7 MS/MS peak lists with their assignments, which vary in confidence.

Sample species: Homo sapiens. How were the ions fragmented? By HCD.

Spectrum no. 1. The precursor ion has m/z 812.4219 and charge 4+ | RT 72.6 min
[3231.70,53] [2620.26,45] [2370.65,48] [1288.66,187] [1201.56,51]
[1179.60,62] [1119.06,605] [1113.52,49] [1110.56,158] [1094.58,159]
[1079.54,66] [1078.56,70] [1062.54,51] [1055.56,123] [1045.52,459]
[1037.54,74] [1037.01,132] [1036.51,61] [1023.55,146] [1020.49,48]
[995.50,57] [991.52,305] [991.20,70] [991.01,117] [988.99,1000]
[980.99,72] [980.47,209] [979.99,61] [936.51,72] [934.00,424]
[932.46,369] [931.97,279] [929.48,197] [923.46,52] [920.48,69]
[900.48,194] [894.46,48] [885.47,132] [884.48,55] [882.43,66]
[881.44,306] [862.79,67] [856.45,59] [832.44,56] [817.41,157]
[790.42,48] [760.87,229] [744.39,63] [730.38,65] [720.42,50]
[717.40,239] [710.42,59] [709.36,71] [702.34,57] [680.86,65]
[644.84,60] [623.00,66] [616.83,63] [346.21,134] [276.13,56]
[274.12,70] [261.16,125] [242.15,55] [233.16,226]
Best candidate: GSNPNLTKVVFLNTQLC(+57.02)QFRPDAFGGLPR - 90%
Ions assigned: 988.99: y17++ | 1119.06: y19++ | 1045.52: y18++ | 932.46: y16++ M+1 | 881.44: y15++ | 931.97: y16++ | 717.40: y7 | 760.87: y13++ | 233.16: internal-FL-CO | 980.47: y17-NH3++ | 929.48: y9 | 1110.56: y19-NH3++ | 817.41: y14++ | 346.21: internal-VVF | 1037.01: y18-NH3++ | 261.16: internal-FL | 680.86: y12++ | 616.83: y11++ | 979.99: y17-H2O++ | 276.13: internal-QF | 242.15: internal-QL | 923.46: y16-NH3++ | 894.46: b9-NH3

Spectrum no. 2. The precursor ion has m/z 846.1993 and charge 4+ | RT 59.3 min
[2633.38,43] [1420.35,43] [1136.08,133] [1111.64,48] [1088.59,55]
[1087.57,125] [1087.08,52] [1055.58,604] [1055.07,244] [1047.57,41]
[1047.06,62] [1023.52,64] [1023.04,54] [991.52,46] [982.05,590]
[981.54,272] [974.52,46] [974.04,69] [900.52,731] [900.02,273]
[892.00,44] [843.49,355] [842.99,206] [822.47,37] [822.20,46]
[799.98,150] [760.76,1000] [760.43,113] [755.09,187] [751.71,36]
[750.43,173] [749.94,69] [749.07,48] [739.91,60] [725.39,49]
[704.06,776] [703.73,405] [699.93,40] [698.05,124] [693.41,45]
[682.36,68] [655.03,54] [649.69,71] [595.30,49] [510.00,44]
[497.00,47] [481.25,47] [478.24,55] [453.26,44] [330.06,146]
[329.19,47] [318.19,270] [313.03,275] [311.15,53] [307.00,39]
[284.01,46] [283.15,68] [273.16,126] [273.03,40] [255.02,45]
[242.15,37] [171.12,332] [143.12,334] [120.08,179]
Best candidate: (+43.01)-VGSASSVKSTRAVFYNSVNGIIFVHDLTNKK - 60%
Ions assigned: 982.05: y17++ M+1 | 981.54: y17++ | 1055.07: y18++ | 749.94: y13++

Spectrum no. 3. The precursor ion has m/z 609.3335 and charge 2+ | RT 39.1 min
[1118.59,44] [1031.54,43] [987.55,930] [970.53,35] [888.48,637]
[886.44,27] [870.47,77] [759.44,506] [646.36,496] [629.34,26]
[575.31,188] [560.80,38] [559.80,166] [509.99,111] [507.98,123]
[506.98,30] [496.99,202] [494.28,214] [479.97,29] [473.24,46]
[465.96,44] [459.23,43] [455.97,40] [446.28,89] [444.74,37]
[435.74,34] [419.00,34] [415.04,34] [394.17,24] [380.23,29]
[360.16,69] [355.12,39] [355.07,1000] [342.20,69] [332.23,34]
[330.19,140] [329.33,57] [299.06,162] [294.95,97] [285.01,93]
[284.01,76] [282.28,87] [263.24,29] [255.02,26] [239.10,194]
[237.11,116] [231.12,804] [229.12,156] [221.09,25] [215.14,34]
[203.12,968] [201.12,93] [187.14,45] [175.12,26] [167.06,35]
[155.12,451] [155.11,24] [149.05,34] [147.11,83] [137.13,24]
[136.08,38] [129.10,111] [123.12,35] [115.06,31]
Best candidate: VMVELAENGKK - 99%
Ions assigned: 203.12: a2 | 987.55: y9 | 231.12: b2 | 888.48: y8 | 759.44: y7 | 646.36: y6 | 494.28: y9++ | 575.31: y5 | 559.80: y10++ | 229.12: internal-VE | 330.19: b3 | 129.10: y1-H2O | 201.12: internal-VE-CO | 446.28: y4 | 147.11: y1 | 870.47: y8-H2O | 342.20: internal-VEL | 360.16: internal-MVE | 473.24: internal-MVEL | 1118.59: y10 | 459.23: b4 | 444.74: y8++ | 970.53: y9-NH3 | 435.74: y8-H2O++ | 332.23: y3 | 380.23: y7++ | 886.44: b8 | 629.34: y6-NH3

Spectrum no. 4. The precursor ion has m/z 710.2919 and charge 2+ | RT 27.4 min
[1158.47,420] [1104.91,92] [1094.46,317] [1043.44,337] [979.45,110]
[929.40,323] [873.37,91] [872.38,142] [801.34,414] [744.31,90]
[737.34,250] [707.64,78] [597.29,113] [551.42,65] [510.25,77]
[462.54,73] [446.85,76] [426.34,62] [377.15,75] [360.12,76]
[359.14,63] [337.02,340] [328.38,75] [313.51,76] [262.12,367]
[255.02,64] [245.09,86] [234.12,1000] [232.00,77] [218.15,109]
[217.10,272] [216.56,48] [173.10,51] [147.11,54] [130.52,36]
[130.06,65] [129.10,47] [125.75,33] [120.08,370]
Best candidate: NFDNGAGM(+15.99)SYEAK - 99%
Ions assigned: 234.12: a2 | 1158.47: y11 | 801.34: y7 | 120.08: Imm-F | 262.12: b2 | 1043.44: y10 | 929.40: y9 | 737.34: y7-CH4SO | 872.38: y8 | 597.29: y5 | 979.45: y10-CH4SO | 218.15: y2 | 744.31: y6 | 245.09: b2-NH3 | 510.25: y4 | 360.12: b3-NH3 | 377.15: b3 | 359.14: b3-H2O | 147.11: y1 | 129.10: y1-H2O

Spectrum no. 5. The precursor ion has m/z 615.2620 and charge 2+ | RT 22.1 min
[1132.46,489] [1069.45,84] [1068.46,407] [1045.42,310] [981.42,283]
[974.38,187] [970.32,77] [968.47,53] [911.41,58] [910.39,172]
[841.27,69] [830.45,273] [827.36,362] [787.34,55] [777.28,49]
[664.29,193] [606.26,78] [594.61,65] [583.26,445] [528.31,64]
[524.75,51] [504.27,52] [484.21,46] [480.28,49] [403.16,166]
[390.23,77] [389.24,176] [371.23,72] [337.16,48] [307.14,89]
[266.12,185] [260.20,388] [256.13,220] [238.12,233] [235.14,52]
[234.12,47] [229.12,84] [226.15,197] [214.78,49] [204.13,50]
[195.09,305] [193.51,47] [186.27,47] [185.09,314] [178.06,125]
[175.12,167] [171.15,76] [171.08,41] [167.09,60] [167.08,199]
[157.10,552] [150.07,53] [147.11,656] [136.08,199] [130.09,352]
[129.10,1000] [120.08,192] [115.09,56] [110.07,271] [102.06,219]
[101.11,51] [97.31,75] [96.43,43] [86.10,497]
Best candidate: PSAM(+15.99)YC(+57.02)DELK - 99%
Ions assigned: 129.10: y1-H2O | 147.11: y1 | 157.10: a2 | 86.10: Imm-L/I | 1132.46: y9 | 583.26: precursor-CH4SO++ | 1068.46: y9-CH4SO | 260.20: y2 | 827.36: y6 | 130.09: y1-NH3 | 185.09: b2 | 1045.42: y8 | 238.12: b3-H2O | 256.13: b3 | 102.06: Imm-E | 136.08: Imm-Y | 167.08: b2-H2O | 664.29: y5 | 974.38: y7 | 389.24: y3 | 403.16: b4 | 606.26: precursor-H2O++ | 970.32: b8 | 371.23: y3-H2O | 841.27: b7 | 504.27: y4 | 101.11: Imm-K | 777.28: b7-CH4SO

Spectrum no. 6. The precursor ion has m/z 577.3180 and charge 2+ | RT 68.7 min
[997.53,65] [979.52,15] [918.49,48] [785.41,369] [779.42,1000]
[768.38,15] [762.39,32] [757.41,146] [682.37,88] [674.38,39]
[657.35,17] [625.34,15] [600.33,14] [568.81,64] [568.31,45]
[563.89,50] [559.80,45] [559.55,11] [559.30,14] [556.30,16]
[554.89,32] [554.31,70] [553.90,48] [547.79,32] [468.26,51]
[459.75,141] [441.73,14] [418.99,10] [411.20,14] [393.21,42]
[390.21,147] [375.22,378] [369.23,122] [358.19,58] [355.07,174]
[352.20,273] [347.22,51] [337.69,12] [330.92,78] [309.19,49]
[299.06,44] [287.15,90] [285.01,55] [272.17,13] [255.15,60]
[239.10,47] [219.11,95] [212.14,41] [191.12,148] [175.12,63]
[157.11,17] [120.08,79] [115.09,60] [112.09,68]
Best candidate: AFRPGAGQPPR - 99%
Ions assigned: 779.42: y8 | 375.22: b3 | 785.41: b8 | 352.20: y3-NH3 | 191.12: a2 | 390.21: y8++ | 757.41: a8 | 459.75: y9-NH3++ | 369.23: y3 | 219.11: b2 | 682.37: y7 | 120.08: Imm-F | 554.31: y5 | 112.09: Imm-R-NH3 | 568.81: precursor-NH3++ | 175.12: y1 | 255.15: y2-NH3 | 358.19: b3-NH3 | 347.22: a3 | 468.26: y9++ | 918.49: y9-NH3 | 568.31: precursor-H2O++ | 393.21: b8++ | 762.39: y8-NH3 | 157.11: y1-H2O | 657.35: b7 | 768.38: b8-NH3 | 979.52: b10 | 625.34: y6 | 441.73: b9++ | 600.33: b6 | 411.20: internal-PGAGQ | 272.17: y2

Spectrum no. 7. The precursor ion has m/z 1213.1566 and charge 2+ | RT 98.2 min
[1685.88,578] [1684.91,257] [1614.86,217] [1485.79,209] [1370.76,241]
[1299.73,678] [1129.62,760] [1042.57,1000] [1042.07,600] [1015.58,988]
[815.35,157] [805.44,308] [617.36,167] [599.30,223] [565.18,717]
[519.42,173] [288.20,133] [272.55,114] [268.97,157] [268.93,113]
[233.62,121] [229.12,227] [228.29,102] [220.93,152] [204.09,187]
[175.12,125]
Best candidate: EVIPSTLAEN(+0.98)AGLNPISTVTELR - 55%; alternatively EVIPSTLAENAGLNPISTVTELR isolated at M+1 - 35%
Either deamidation, or the instrument picked a heavier isotope.
Ions assigned, assuming the first: 1042.57: y20++ | 1015.58: y9 | 1129.62: y10 | 1299.73: y12 | 1685.88: y16 | 805.44: y7 | 1370.76: y13 | 229.12: b2 | 1614.86: y15 | 1485.79: y14 | 617.36: y5 | 288.20: y2 | 175.12: y1